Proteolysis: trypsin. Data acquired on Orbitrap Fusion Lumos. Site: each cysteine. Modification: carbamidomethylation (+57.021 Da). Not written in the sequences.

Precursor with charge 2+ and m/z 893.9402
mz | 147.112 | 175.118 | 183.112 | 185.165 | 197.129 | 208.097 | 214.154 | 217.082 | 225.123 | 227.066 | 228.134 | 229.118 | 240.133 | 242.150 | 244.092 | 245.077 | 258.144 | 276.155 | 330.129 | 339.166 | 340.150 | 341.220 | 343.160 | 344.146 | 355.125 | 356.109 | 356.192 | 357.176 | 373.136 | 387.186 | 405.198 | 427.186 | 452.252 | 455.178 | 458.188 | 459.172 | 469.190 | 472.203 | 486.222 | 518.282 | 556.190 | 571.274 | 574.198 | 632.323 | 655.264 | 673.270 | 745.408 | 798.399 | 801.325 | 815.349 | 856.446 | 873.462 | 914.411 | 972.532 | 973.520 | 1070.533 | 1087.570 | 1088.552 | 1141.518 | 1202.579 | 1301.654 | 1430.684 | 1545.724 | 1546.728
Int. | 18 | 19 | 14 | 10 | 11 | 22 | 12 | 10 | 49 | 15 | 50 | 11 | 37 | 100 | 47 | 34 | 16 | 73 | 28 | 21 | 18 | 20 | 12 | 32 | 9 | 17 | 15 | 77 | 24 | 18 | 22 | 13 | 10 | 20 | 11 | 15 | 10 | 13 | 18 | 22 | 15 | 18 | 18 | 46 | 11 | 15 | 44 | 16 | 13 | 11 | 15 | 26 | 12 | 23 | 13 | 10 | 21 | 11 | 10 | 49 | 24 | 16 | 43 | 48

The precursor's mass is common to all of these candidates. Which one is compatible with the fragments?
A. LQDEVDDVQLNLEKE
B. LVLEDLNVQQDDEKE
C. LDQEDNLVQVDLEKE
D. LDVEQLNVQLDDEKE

Which one? A, LQDEVDDVQLNLEKE. b and y ions with a match: 17 for A, 2 for B, 8 for C and 4 for D.

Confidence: 99%
Identified fragments: a2 (214.154) | int DE-CO (217.082) | b2-NH3 (225.123) | int DE-H2O (227.066) | int VQ (228.134) | int EV (229.118) | b2 (242.150) | int QD (244.092) | int DE (245.077) | y2-H2O (258.144) | y2 (276.155) | int VDD (330.129) | b3-H2O (339.166) | b3-NH3 (340.150) | int VQL (341.220) | int DVQ (343.160) | int DEV (344.146) | int QDE-H2O (355.125) | int QLN (356.192) | b3 (357.176) | int QDE (373.136) | y3-H2O (387.186) | y3 (405.198) | int DDVQ (458.188) | int DEVD (459.172) | b4-NH3 (469.190) | int QDEV (472.203) | b4 (486.222) | y4 (518.282) | y5 (632.323) | y6 (745.408) | b7 (815.349) | y7-NH3 (856.446) | y7 (873.462) | b8 (914.411) | y8 (972.532) | y9-NH3 (1070.533) | y9 (1087.570) | y10 (1202.579) | y11 (1301.654) | y12 (1430.684) | y13 (1545.724) | y13 isotope (1546.728)